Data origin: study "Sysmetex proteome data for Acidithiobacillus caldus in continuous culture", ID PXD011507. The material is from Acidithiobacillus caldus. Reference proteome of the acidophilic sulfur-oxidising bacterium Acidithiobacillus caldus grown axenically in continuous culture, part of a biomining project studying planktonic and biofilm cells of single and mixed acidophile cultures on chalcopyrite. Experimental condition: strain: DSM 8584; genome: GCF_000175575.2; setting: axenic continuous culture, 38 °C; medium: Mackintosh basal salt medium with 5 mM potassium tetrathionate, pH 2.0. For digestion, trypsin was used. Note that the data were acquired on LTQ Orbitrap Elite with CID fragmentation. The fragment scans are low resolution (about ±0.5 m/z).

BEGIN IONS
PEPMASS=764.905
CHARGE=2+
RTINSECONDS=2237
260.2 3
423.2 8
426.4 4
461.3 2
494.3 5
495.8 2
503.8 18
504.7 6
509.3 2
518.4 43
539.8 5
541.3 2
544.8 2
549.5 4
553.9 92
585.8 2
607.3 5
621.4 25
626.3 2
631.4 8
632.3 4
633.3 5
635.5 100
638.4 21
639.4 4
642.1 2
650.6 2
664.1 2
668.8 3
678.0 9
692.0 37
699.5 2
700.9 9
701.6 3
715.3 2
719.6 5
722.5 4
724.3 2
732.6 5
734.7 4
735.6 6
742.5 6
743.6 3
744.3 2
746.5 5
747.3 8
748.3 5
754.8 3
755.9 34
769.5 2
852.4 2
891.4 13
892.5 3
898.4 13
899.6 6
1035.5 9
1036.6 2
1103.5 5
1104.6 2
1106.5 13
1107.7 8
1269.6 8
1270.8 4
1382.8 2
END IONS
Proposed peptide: AVVRPDMEHAYLK (0.99)
Mods: none
Chemical formula: C68H109N19O19S
Calculated mass: 1527.7868 Da
Backbone bonds with an ion: 9 of 12
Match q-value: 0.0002
Taxon: Acidithiobacillus caldus
Measured neutral mass: 1527.795 Da
Peak labels:
260.2	y2
423.2	y3
494.3	y4
631.4	y5
891.4	y7
503.8	y8(2+)
1103.5	y9
426.4	b4
638.4	b6
769.5	b7
898.4	b8
1035.5	b9
518.4	b9(2+)
1106.5	b10
553.9	b10(2+)
1269.6	b11
635.5	b11(2+)
1382.8	b12
692.0	b12(2+)
742.5	y6-H2O
621.4	b6-NH3 or y10-H2O(2+)
755.9	precursor-H2O(2+)
632.3	y5 iso1
639.4	b6 iso1
743.6	y6-H2O iso1
892.5	y7 iso1
899.6	b8 iso1
1036.6	b9 iso1
1104.6	y9 iso1
1107.7	b10 iso1
1270.8	b11 iso1